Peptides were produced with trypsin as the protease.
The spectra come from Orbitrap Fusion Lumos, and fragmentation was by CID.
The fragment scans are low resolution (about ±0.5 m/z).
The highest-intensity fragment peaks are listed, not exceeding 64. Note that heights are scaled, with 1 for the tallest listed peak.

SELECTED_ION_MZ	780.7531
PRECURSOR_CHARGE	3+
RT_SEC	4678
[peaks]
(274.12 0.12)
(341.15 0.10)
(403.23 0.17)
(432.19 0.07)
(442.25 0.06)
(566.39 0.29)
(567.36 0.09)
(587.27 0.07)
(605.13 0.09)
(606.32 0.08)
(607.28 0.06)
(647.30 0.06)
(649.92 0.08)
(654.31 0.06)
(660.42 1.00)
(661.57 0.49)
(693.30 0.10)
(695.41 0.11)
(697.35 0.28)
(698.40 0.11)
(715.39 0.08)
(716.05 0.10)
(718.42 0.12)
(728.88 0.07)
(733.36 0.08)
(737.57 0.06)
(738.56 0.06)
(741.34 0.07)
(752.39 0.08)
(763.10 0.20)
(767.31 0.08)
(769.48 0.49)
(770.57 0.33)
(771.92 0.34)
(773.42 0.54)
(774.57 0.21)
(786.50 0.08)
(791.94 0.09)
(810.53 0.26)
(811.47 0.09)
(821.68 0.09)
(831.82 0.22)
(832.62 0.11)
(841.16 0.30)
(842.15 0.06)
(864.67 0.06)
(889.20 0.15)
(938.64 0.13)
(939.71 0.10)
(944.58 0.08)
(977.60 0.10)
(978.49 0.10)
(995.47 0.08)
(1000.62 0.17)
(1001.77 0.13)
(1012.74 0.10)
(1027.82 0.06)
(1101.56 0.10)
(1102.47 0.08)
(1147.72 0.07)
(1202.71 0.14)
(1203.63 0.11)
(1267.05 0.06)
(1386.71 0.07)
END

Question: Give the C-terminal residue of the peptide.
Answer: Lysine, symbol K.

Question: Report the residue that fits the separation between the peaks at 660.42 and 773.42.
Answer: Gap of 113.00 observed, consistent with residue mass 113.08 for leucine or isoleucine (L/I).

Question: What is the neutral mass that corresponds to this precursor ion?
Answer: 2339.237 Da, the result of (m/z minus 1.00728) times 3.

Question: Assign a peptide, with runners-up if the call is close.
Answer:
1) REEVGFIFQSFNLLPMLTAK (99%)

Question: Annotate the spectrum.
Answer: y4 (432.19); y6 (660.42); y6 isotope (661.57); b6 (718.42); y7 (773.42); y7 isotope (774.57); b14^2 (841.16); y9 (1000.62); y9 isotope (1001.77); y10 (1147.72)

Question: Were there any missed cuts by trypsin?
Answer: 1 altogether: after R1.

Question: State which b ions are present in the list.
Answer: b6 and b14.

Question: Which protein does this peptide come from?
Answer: ABC transporter ATP-binding protein (H641_03340, U1F039), residues 122 to 141 (not unique: other genes encoding it, 2).